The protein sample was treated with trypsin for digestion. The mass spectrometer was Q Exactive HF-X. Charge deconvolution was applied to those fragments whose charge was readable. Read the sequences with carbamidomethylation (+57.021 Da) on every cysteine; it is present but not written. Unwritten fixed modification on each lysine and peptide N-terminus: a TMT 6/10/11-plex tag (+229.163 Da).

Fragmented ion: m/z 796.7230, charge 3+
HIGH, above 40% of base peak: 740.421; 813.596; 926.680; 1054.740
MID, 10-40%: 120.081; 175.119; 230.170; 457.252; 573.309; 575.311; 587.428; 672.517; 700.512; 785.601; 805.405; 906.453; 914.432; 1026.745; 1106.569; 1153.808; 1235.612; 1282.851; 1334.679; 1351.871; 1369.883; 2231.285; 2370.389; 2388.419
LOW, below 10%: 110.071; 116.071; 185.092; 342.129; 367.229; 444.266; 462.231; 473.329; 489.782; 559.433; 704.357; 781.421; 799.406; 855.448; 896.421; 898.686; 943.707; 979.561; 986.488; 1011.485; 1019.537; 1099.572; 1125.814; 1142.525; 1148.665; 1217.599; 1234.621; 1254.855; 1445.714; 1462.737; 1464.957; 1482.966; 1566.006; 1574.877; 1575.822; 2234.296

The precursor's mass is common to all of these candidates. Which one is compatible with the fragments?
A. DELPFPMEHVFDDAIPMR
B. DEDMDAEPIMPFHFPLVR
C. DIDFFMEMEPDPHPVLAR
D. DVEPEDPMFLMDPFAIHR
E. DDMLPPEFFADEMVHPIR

The answer is DVEPEDPMFLMDPFAIHR, option D. Matched b and y ion counts: 1 for A, 1 for B, 2 for C, 11 for D and 2 for E.

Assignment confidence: firm, 99%
Fragment ions: imm. H (110.071) | imm. F (120.081) | y1 (175.119) | whole tag (230.170) | b2 (444.266) | b3 (573.309) | y6 (740.421) | b5 (799.406) | y7 (855.448) | b6-H2O (896.421) | b6 (914.432) | y8 (986.488) | b7 (1011.485) | y9 (1099.572) | b8 (1142.525)